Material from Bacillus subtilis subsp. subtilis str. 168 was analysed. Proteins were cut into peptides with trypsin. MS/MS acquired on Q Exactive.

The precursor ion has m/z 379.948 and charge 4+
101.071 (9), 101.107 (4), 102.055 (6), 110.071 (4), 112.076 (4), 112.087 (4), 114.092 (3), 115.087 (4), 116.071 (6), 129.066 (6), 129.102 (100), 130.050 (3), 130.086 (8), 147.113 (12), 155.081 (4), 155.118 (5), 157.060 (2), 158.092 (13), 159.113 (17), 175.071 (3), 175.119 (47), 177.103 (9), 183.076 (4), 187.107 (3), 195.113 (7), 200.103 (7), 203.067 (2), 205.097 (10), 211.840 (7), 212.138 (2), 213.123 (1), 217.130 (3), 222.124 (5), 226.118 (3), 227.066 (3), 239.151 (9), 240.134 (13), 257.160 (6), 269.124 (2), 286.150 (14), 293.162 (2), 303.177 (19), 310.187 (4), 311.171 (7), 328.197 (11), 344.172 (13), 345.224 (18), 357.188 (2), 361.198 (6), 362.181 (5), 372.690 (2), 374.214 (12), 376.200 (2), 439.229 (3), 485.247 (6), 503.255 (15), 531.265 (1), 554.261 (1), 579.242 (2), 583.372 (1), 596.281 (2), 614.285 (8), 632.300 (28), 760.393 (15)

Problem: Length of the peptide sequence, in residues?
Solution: 13 residues.

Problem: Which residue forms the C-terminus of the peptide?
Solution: Arginine [R].

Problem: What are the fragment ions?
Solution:
immonium Q	101.071
a1+	101.107
immonium E	102.055
immonium R-NH3	112.087
y1-NH3+	158.092
SV-CO internal	159.113
DS-CO internal	175.071
y1+	175.119
SV internal	187.107
QA internal	200.103
DS internal	203.067
b2-H2O+	239.151
b2-NH3+	240.134
b2+	257.160
y2+	303.177
b3-H2O+	310.187
b3-NH3+	311.171
b3+	328.197
y3-NH3+	357.188
y3+	374.214
b4-NH3+	439.229
y4-H2O+	485.247
y4+	503.255
y9++	531.265
b5-NH3+	554.261
y5-H2O+	614.285
y5+	632.300
y6+	760.393

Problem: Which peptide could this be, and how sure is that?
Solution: KQAQDSVKEEAQR (prob. 0.99)

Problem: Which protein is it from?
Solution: Small ribosomal subunit protein uS2 (rpsB, P21464), residues 74 to 86.